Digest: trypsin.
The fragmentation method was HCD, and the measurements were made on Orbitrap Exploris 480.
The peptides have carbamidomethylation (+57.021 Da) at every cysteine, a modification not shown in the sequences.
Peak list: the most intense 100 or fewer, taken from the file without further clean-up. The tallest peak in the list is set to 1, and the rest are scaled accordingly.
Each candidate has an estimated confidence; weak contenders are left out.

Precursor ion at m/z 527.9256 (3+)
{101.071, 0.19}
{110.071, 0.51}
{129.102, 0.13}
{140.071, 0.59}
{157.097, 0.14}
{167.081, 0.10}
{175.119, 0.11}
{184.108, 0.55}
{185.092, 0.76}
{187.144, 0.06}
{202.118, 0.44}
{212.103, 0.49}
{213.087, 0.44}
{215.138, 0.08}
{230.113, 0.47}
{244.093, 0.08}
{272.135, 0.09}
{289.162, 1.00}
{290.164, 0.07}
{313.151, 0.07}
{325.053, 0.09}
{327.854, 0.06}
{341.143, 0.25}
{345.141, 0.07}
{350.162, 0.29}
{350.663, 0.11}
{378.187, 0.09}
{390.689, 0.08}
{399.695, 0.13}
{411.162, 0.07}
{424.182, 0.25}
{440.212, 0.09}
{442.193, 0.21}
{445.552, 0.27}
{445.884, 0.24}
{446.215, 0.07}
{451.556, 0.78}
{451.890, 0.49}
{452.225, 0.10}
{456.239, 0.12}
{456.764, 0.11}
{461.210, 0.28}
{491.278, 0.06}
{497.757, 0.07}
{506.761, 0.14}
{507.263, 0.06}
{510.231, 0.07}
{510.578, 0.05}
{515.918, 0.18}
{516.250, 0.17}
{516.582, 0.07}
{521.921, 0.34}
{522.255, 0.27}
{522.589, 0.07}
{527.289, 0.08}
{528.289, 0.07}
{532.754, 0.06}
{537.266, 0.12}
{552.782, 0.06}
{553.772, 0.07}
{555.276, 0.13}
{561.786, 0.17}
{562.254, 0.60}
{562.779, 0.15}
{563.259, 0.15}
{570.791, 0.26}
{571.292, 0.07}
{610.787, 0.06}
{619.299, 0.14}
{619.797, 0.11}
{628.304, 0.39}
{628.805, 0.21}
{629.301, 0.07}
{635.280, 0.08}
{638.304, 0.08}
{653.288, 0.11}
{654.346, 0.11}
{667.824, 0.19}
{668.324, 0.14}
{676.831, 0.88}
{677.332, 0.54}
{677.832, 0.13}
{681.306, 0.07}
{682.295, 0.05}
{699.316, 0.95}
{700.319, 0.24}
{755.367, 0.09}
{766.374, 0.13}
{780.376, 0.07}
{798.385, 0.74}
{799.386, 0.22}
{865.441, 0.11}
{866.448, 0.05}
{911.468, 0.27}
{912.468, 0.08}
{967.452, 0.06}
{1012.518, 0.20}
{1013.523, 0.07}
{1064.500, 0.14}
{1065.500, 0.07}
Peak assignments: [(101.071, "a(1)"), (110.071, "imm. H"), (175.119, "y(1)"), (187.144, "internal TI-CO"), (202.118, "a(2)"), (212.103, "b(2)-H2O"), (213.087, "b(2)-NH3"), (215.138, "internal TI"), (230.113, "b(2)"), (244.093, "internal DQ"), (272.135, "y(2)-NH3"), (289.162, "y(2)"), (290.164, "y(2) isotope"), (341.143, "internal PDQ"), (345.141, "internal DQT"), (350.162, "y(6)++"), (350.663, "y(6)++ isotope"), (390.689, "y(7)-H2O++"), (399.695, "y(7)++"), (411.162, "internal HTGD"), (424.182, "b(4)-H2O"), (442.193, "b(4)"), (451.556, "y(12)+++"), (451.890, "y(12)+++ isotope"), (452.225, "y(12)+++ 2nd isotope"), (456.239, "y(8)++"), (461.210, "y(4)"), (497.757, "y(9)-H2O++"), (506.761, "y(9)++"), (507.263, "y(9)++ isotope"), (521.921, "p-H2O+++"), (522.255, "p-H2O+++ isotope"), (522.589, "p-H2O+++ 2nd isotope"), (555.276, "internal PDQTI"), (561.786, "y(10)-H2O++"), (562.254, "y(5)"), (563.259, "y(5) isotope"), (570.791, "y(10)++"), (571.292, "y(10)++ isotope"), (619.299, "y(11)-H2O++"), (619.797, "y(11)-H2O++ isotope"), (628.304, "y(11)++"), (628.805, "y(11)++ isotope"), (629.301, "y(11)++ 2nd isotope"), (638.304, "b(12)-H2O++"), (653.288, "b(6)-H2O"), (654.346, "internal PDQTIV"), (667.824, "y(12)-H2O++"), (668.324, "y(12)-H2O++ isotope"), (676.831, "y(12)++"), (677.332, "y(12)++ isotope"), (677.832, "y(12)++ 2nd isotope"), (681.306, "y(6)-H2O"), (682.295, "y(6)-NH3"), (699.316, "y(6)"), (700.319, "y(6) isotope"), (766.374, "b(7)-H2O"), (780.376, "y(7)-H2O"), (798.385, "y(7)"), (799.386, "y(7) isotope"), (865.441, "b(8)-H2O"), (866.448, "b(8)-H2O isotope"), (911.468, "y(8)"), (912.468, "y(8) isotope"), (1012.518, "y(9)"), (1013.523, "y(9) isotope")]
Call: QTPDQTIVHTGDNR, 0.99
Explained intensity: 76% | Neutral mass: 1580.755 Da